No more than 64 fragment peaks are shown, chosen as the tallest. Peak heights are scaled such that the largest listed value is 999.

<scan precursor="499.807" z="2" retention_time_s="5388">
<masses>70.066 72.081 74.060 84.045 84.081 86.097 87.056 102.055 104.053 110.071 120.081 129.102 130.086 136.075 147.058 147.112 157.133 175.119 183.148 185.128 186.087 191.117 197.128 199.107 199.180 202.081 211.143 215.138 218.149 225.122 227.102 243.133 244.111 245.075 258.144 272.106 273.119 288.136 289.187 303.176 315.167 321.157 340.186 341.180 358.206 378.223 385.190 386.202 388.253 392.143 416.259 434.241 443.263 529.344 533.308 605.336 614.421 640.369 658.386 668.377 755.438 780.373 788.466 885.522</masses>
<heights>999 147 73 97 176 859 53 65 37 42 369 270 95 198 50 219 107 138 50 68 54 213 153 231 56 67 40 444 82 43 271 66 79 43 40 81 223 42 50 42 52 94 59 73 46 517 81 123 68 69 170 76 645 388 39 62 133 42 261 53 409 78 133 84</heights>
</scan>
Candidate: IPC[Propionamide]LIVAAK - 0.90
PTMs: propionamide on C3
Matched intensity: 41%
Protein match: Mitochondrial Rho GTPase 1 (Rhot1, Q8BG51)
Protein positions: 533-541
Measured neutral mass: 997.599 Da
Annotation:
70.066	P immonium
72.081	V immonium
84.081	K-NH3 immonium
86.097	L/I immonium
129.102	y1-H2O
130.086	y1-NH3
147.112	y1
183.148	a2
211.143	b2
218.149	y2
289.187	y3
385.190	b3
388.253	y4
443.263	y8++
614.421	y6
668.377	int. PC[Propionamide]LIVA
788.466	y7
885.522	y8

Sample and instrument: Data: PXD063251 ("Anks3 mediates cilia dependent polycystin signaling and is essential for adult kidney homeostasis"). The specimen is from Mus musculus. The sample: strain: Pkd1 flox/flox; Pax8rtTA; TetOCre; material: primary kidney cell culture; extract: anti-Anks3 immunoprecipitate, 75 kDa gel band. The digest was prepared with trypsin. Mass spectrometer: Q Exactive Plus.